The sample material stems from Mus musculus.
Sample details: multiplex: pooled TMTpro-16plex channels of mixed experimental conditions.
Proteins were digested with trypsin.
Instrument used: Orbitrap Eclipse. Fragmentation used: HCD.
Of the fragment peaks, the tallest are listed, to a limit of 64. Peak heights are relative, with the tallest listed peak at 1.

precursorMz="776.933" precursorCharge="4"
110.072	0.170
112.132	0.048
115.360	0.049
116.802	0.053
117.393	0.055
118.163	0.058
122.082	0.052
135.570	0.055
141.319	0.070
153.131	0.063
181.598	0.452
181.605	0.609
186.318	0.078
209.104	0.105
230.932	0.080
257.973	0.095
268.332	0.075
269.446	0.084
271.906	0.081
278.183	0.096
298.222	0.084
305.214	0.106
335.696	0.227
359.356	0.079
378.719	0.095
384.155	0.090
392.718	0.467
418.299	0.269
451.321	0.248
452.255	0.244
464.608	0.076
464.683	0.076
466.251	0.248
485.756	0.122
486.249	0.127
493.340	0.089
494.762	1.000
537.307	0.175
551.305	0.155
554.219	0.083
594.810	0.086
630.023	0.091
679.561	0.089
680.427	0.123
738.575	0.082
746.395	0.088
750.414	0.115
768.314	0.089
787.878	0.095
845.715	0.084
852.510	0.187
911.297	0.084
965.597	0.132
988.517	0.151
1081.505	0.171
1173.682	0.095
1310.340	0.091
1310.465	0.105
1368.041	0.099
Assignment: (+304.21)-IHDNFGIVEGLMTTVHAITATQK(+304.21) (99%)
Mods: a TMTpro tag on the N-terminus and a TMTpro tag on K23 | Chemical formula: C126[13C]14H228N32[15N]4O40S | Intensity explained: 48% | Bonds covered: 13 of 22
Marked peaks:
110.072	0.170 imm. H
112.132	0.048 unassigned
115.360	0.049 unassigned
116.802	0.053 unassigned
117.393	0.055 unassigned
118.163	0.058 unassigned
122.082	0.052 unassigned
135.570	0.055 unassigned
141.319	0.070 unassigned
153.131	0.063 unassigned
181.598	0.452 unassigned
181.605	0.609 unassigned
186.318	0.078 unassigned
209.104	0.105 HA internal
230.932	0.080 unassigned
257.973	0.095 unassigned
268.332	0.075 unassigned
269.446	0.084 unassigned
271.906	0.081 unassigned
278.183	0.096 b2^2
298.222	0.084 unassigned
305.214	0.106 whole tag
335.696	0.227 b3^2
359.356	0.079 unassigned
378.719	0.095 unassigned
384.155	0.090 unassigned
392.718	0.467 b4^2
418.299	0.269 b1
451.321	0.248 y1
452.255	0.244 unassigned
464.608	0.076 unassigned
464.683	0.076 unassigned
466.251	0.248 b5^2
485.756	0.122 b6-H2O^2
486.249	0.127 b6-NH3^2
493.340	0.089 unassigned
494.762	1.000 b6^2
537.307	0.175 unassigned
551.305	0.155 b7^2
554.219	0.083 unassigned
594.810	0.086 unassigned
630.023	0.091 unassigned
679.561	0.089 unassigned
680.427	0.123 y3
738.575	0.082 unassigned
746.395	0.088 unassigned
750.414	0.115 b11^2
768.314	0.089 unassigned
787.878	0.095 unassigned
845.715	0.084 unassigned
852.510	0.187 y5
911.297	0.084 unassigned
965.597	0.132 y6
988.517	0.151 b6
1081.505	0.171 unassigned
1173.682	0.095 y8
1310.340	0.091 unassigned
1310.465	0.105 unassigned
1368.041	0.099 unassigned